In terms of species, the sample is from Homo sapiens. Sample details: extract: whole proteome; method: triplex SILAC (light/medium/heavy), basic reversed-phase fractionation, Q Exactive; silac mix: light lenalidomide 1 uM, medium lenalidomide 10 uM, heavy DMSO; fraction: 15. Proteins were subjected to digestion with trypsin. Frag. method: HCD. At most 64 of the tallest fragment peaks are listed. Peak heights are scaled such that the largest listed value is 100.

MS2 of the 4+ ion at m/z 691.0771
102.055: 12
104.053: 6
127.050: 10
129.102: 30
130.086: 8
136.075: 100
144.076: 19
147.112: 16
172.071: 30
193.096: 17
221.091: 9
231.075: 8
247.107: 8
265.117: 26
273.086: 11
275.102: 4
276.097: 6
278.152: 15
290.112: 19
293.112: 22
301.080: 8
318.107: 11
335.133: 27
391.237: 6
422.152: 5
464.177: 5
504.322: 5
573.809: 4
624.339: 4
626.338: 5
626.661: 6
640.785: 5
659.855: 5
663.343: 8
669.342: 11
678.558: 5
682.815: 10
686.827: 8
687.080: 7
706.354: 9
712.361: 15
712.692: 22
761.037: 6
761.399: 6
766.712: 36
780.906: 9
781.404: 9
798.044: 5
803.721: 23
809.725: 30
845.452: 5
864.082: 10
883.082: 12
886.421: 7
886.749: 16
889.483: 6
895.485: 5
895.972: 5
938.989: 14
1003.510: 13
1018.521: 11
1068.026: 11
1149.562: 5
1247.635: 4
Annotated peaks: immonium E (102.055) | immonium M (104.053) | y1-H2O (129.102) | y1-NH3 (130.086) | immonium Y (136.075) | a2 (144.076) | y1 (147.112) | b2 (172.071) | internal GY-CO (193.096) | internal GY (221.091) | internal YE-CO (265.117) | internal YE-H2O (275.102) | y2 (278.152) | internal YE (293.112) | b3-NH3 (318.107) | b3 (335.133) | y3 (391.237) | internal EYE (422.152) | b4 (464.177) | y4 (504.322) | y9(2+) (573.809) | y10(2+) (624.339) | y16(3+) (626.338) | y11(2+) (659.855) | y17(3+) (669.342) | precursor-NH3(4+) (686.827) | precursor-NH3(4+) iso1 (687.080) | y18(3+) (712.361) | y18(3+) iso1 (712.692) | y19(3+) (766.712) | y13(2+) (780.906) | y13(2+) iso1 (781.404) | y20(3+) (809.725) | y21(3+) (864.082) | y22(3+) (883.082) | y7 (889.483) | y15(2+) (895.485) | y16(2+) (938.989) | y17(2+) (1003.510) | y8 (1018.521) | y18(2+) (1068.026) | y19(2+) (1149.562)
Best match: NGYEYEESTKNQATKEQQELLMK (99%)
Molecular formula: C117H185N31O44S
From protein: WD repeat and HMG-box DNA-binding protein 1 (WDHD1, O75717)
Location: 745-767
Neutral mass: 2760.279 Da
Order not fixed by the main ion series: T9-K10, N11-Q12, Q17-E19